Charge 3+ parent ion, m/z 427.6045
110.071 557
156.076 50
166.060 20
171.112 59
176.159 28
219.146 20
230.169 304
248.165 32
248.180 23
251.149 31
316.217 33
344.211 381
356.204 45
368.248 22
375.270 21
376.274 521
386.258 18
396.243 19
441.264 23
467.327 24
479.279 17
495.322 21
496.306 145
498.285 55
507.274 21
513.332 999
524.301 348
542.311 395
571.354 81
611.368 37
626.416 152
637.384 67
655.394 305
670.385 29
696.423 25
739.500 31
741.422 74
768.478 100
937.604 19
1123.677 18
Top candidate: [TMT6plex]-NPTLLHK[TMT6plex] (prob. 0.90)
Elemental formula: C53[13C]8H103N13[15N]2O14; Intensity explained: 86%; Bonds covered: 6 of 6; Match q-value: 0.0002; Organism: Nematostella vectensis; Order not shown by the fragments: none
Peak identities: 376.274 (y1), 513.332 (y2), 626.416 (y3), 739.500 (y4), 937.604 (y6), 344.211 (b1), 441.264 (b2), 542.311 (b3), 655.394 (b4), 768.478 (b5), 495.322 (y2-18), 496.306 (y2-17), 524.301 (b3-18), 637.384 (b4-18), 316.217 (a1), 251.149 (int LH), 110.071 (H immonium), 230.169 (intact tag)

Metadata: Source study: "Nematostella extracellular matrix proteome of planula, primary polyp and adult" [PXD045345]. Taxonomy: Nematostella vectensis. Sample conditions: material: decellularized mesoglea (extracellular matrix). The sample was digested using trypsin. Instrument: Q Exactive.